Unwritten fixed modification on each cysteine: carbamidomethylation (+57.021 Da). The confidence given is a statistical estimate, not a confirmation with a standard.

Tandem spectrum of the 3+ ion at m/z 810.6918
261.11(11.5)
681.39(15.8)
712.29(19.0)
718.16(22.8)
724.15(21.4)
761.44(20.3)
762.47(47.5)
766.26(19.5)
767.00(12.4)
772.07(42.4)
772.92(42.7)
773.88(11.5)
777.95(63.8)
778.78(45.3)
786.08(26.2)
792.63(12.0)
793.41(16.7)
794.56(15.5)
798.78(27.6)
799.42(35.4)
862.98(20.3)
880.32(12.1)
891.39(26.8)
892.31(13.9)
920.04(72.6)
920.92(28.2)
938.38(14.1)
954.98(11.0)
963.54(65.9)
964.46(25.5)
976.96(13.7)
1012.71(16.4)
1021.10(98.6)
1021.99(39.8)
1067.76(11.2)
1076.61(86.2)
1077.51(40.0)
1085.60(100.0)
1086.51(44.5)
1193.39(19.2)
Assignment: LFEDSGGNSGGSGGGGRPTLSS(+79.97)PEK
Estimated confidence: 0.60
Also possible: LFEDSGGNSGGSGGGGRPTLS(+79.97)SPEK (0.20)
Localization is not certain.
Neutral mass: 2429.054 Da
Peak labels, assuming the first: y8+ at 938.38, y16++ at 762.47, y18++ at 862.98, y19++ at 891.39, y20++ at 920.04, y21++ at 963.54, y22++ at 1021.10, y23++ at 1085.60, y23+++ at 724.15, b2+ at 261.11, y23-H2O++ or y9-H2O+ at 1076.61, prec-H3PO4+++ at 777.95

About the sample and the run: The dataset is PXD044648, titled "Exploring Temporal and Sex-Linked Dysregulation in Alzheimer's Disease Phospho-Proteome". The origin of the sample is Mus musculus. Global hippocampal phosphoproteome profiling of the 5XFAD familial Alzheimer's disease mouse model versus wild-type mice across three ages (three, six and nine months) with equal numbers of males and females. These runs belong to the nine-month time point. Sample details: material: hippocampus; time: 9 months of age; extract: TiO2-enriched phosphopeptides. Enzymatic digestion was performed using trypsin. Fragmentation was carried out by CID, with LTQ Orbitrap Elite as the instrument. Fragment tolerance: 0.5 m/z.